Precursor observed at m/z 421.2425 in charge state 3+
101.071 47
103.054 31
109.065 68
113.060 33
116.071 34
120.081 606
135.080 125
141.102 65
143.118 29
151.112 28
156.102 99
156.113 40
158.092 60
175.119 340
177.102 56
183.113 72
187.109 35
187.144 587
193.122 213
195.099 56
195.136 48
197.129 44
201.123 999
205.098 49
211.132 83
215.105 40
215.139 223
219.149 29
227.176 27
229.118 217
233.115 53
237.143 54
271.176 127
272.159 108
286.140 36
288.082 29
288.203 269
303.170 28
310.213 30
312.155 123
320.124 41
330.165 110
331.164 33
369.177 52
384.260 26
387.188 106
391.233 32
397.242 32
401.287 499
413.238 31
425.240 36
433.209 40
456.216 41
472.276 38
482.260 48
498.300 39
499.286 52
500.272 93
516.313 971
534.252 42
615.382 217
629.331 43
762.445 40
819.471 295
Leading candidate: DITLGFVDLLR
Est. probability: 99%
Precursor mass error: -1.7 ppm
Explained intensity: 77%
Backbone bonds with an ion: 9 of 10
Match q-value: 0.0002
Observed mass: 1260.706 Da
Order not fixed by the main ion series: D1-I2
What each peak is:
- imm(F), 120.08
- y1-17, 158.09
- y1, 175.12
- GF-28 internal, 177.10
- IT-28 internal, 187.14
- IT-18 internal, 197.13
- a2, 201.12
- GF internal, 205.10
- IT internal, 215.14
- LL internal, 227.18
- b2, 229.12
- y2-17, 271.18
- TLG internal, 272.16
- y2, 288.20
- b3-18, 312.16
- b3, 330.17
- y3-17, 384.26
- y3, 401.29
- b4-18, 425.24
- a5, 472.28
- b5-18, 482.26
- y4-18, 498.30
- y4-17, 499.29
- b5, 500.27
- y4, 516.31
- y5, 615.38
- b6-18, 629.33
- y6, 762.45
- y7, 819.47

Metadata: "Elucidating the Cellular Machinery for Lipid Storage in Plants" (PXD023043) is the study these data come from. organism=Nicotiana benthamiana. Leaf lysate GFP-Trap affinity capture, SDS elution, stacking-gel concentration, reduction/alkylation, in-gel trypsin digestion; nanoLC (EASY-nLC 1000, PepMap C18) MS/MS on Q Exactive. The proteins underwent trypsin digestion. Instrument | Q Exactive.